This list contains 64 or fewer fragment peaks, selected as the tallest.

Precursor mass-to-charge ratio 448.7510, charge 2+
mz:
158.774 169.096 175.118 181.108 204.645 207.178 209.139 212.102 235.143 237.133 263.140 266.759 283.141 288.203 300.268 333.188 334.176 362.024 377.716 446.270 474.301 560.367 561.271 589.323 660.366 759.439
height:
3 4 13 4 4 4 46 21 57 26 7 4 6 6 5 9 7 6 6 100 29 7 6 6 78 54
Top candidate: HVADVSLR
How sure: 99%
Modifications: none
Mass error: -0.1 ppm
Share of listed intensity explained: 54%
Bonds covered: 6 of 7
Organism: Homo sapiens
Measured neutral mass: 895.487 Da
Specificity: one end was not made by the enzyme
Order not shown by the fragments: V5-S6
Identified fragments:
ion	m/z
y1	175.118
a2	209.139
b4++	212.102
b2	237.133
y2	288.203
y4	474.301
y5	589.323
y6	660.366
y7	759.439

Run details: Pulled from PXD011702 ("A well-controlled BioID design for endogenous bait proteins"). Taxonomy: Homo sapiens. The sample: strain: HCT116; material: cells; treatment: doxorubicin and biotin; dose: doxorubicin 1 µM; biotin 50 µM; time: 24 h; medium: McCoy's 5A with dialyzed FBS; extract: streptavidin enrichment of biotinylated proteins. Proteolysis: trypsin. Instrument used: Q Exactive. Peaks come from MaxQuant's processed lists, in which most multiply charged fragments are given as 1+.